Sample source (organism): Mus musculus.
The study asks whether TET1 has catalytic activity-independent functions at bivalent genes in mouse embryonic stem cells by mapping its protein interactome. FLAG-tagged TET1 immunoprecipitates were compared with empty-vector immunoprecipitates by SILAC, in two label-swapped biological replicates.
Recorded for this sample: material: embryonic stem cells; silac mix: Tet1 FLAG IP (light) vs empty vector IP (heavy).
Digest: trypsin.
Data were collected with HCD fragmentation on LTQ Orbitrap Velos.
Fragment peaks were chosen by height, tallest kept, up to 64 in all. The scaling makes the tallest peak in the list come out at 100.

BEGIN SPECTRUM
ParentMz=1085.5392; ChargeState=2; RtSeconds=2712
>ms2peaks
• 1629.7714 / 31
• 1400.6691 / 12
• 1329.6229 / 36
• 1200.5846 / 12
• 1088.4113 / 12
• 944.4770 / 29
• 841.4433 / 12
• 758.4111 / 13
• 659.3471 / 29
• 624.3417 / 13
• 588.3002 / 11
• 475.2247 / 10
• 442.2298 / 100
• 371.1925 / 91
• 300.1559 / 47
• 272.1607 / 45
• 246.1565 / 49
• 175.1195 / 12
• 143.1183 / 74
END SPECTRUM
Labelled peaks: 175.1195 -> y1 | 246.1565 -> y2 | 475.2247 -> y4 | 588.3002 -> y5 | 659.3471 -> y6 | 758.4111 -> y7 | 944.4770 -> y9 | 1200.5846 -> y11 | 1329.6229 -> y12 | 1400.6691 -> y13 | 1629.7714 -> y15 | 300.1559 -> b2 | 371.1925 -> b3 | 442.2298 -> b4 | 841.4433 -> b8 | 624.3417 -> b6-H2O | 143.1183 -> a1 | 272.1607 -> a2
Matches:
  [Carbamidomethyl]-LEAAVTQAEQQGEVALNDAR 65%
  LE[Carbamidomethyl]AAVTQAEQQGEVALNDAR 5%